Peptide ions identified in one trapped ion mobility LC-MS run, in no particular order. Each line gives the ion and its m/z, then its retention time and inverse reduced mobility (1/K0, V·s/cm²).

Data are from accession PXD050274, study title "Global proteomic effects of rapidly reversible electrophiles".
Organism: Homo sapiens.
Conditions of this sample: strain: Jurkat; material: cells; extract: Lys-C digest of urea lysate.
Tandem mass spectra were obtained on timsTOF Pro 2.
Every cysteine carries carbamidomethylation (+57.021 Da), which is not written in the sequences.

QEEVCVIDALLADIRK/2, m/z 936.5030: 46.8 min, 1/K0 1.181
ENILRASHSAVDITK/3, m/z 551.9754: 24.0 min, 1/K0 0.835
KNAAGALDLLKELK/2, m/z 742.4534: 34.2 min, 1/K0 1.084
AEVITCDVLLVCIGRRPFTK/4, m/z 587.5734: 38.2 min, 1/K0 0.834
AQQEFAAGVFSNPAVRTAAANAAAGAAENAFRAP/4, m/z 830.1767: 43.2 min, 1/K0 1.104
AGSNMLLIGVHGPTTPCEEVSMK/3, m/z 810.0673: 34.8 min, 1/K0 0.943
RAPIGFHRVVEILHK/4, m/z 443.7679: 25.9 min, 1/K0 0.739
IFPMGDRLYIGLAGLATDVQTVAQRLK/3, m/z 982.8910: 54.6 min, 1/K0 1.251
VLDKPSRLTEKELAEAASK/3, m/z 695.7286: 24.5 min, 1/K0 0.961
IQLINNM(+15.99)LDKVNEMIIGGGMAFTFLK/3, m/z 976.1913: 52.4 min, 1/K0 1.224
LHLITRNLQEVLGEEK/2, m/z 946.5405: 33.0 min, 1/K0 1.190
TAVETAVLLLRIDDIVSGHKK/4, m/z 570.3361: 43.1 min, 1/K0 0.814
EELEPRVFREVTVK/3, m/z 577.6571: 28.6 min, 1/K0 0.839
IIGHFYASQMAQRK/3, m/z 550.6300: 23.3 min, 1/K0 0.865
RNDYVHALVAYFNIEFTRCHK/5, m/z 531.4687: 42.3 min, 1/K0 0.804
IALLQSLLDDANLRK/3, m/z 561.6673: 44.3 min, 1/K0 0.833
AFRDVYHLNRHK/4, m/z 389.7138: 17.7 min, 1/K0 0.721
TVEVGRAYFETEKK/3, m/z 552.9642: 23.0 min, 1/K0 0.844
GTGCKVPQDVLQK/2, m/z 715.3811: 21.4 min, 1/K0 1.009
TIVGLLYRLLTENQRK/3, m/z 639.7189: 47.7 min, 1/K0 0.890
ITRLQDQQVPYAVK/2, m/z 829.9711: 25.5 min, 1/K0 1.089
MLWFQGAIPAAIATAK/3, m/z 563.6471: 47.0 min, 1/K0 0.857
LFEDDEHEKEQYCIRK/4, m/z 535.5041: 21.6 min, 1/K0 0.827
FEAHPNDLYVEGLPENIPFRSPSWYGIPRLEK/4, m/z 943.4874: 42.2 min, 1/K0 1.109
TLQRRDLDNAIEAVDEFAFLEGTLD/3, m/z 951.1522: 51.0 min, 1/K0 1.001
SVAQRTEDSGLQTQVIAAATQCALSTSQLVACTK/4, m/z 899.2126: 44.6 min, 1/K0 1.105
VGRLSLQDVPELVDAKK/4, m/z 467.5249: 33.2 min, 1/K0 0.780
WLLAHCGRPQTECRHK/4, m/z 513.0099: 18.4 min, 1/K0 0.822
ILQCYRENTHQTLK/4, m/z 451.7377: 19.0 min, 1/K0 0.780
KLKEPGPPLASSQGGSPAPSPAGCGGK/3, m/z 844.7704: 22.9 min, 1/K0 1.060
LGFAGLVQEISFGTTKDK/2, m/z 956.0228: 43.7 min, 1/K0 1.239
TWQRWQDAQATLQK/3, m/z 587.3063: 27.8 min, 1/K0 0.850
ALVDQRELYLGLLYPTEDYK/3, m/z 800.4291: 43.7 min, 1/K0 1.050
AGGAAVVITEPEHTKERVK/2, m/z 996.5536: 19.4 min, 1/K0 1.208
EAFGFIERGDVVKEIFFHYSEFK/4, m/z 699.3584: 45.6 min, 1/K0 0.933
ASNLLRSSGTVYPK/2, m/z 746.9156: 23.9 min, 1/K0 1.058
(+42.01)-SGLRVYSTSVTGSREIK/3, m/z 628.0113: 27.6 min, 1/K0 0.924
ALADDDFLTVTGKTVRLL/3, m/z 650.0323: 19.0 min, 1/K0 0.923
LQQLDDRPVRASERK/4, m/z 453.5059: 16.6 min, 1/K0 0.795
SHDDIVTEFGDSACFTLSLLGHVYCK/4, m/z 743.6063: 51.3 min, 1/K0 0.984
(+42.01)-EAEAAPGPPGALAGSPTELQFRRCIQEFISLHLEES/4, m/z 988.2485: 44.3 min, 1/K0 1.182
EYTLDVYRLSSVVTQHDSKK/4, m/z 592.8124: 33.8 min, 1/K0 0.830
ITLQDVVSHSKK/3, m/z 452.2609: 26.1 min, 1/K0 0.744
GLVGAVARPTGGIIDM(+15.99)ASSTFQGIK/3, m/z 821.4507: 36.4 min, 1/K0 1.049
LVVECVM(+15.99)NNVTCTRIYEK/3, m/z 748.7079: 29.0 min, 1/K0 0.966
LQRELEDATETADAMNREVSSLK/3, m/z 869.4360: 34.5 min, 1/K0 1.108
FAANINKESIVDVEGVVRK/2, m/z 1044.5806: 31.6 min, 1/K0 1.221
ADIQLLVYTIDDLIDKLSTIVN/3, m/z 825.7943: 56.7 min, 1/K0 0.950